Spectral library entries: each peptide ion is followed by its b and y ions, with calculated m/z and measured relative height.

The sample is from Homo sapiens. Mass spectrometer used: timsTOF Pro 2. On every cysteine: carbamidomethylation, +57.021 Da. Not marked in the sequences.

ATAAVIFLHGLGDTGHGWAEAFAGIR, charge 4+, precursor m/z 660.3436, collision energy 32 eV
414.2347 (34) [b5] 416.2616 (73) [y4] 634.3671 (56) [y6] 636.3176 (37) [y12++]
686.8415 (62) [y13++] 763.4097 (28) [y7] 772.8657 (65) [y15++] 781.4097 (65) [b16++]
829.4077 (53) [y16++] 834.4468 (22) [y8] 857.9185 (39) [y17++] 926.4479 (44) [y18++]
982.9899 (31) [y19++] 1002.9999 (31) [b20++] 1020.5261 (100) [y9] 1056.5242 (48) [y20++]
1077.5476 (43) [y10] 1113.0662 (57) [y21++]

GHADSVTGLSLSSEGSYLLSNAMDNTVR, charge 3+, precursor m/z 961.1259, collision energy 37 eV
266.1248 (38) [b3] 489.2780 (48) [y4] 560.7744 (48) [y10++] 604.3049 (62) [y5]
698.8481 (66) [y12++] 725.3213 (14) [b8] 735.3454 (100) [y6] 742.3641 (34) [y13++]
743.3444 (53) [b16++] 806.3825 (27) [y7] 824.8761 (47) [b17++] 838.4053 (34) [b9]
881.4182 (61) [b18++] 920.4254 (36) [y8] 925.4374 (34) [b10] 937.9601 (52) [b19++]
981.4762 (47) [b20++] 1007.4575 (27) [y9] 1038.4977 (21) [b21++] 1038.5215 (18) [b11]
1120.5415 (37) [y10] 1139.5365 (71) [b23++] 1197.0499 (21) [b24++] 1233.6256 (21) [y11]
1254.0714 (35) [b25++] 1304.5952 (34) [b26++] 1483.7209 (34) [y13]

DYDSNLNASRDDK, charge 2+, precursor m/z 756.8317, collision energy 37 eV
691.3369 (53) [y6] 805.3799 (42) [y7] 918.4639 (45) [y8] 1032.5068 (98) [y9]
1119.5389 (100) [y10] 1234.5658 (82) [y11]

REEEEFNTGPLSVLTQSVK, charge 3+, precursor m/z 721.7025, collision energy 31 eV
286.1510 (30) [b2] 333.2133 (25) [y3] 410.6772 (7) [b6++] 415.1936 (41) [b3]
461.2718 (31) [y4] 467.6987 (25) [b7++] 518.2225 (58) [b8++] 536.3240 (100) [y10++]
544.2361 (22) [b4] 546.7333 (33) [b9++] 562.3195 (54) [y5] 564.8348 (46) [y11++]
595.2596 (75) [b10++] 615.3586 (20) [y12++] 651.8017 (43) [b11++] 672.3801 (28) [y13++]
673.2787 (22) [b5] 675.4036 (67) [y6] 695.3177 (25) [b12++] 774.4720 (63) [y7]
801.3939 (36) [b14++] 820.3472 (56) [b6] 861.5040 (45) [y8] 934.3901 (25) [b7]
974.5881 (35) [y9] 1035.4377 (41) [b8] 1071.6409 (50) [y10] 1092.4592 (58) [b9]
1128.6624 (25) [y11] 1229.7100 (4) [y12] 1302.5961 (22) [b11] 1389.6281 (8) [b12]
1488.6965 (16) [b13]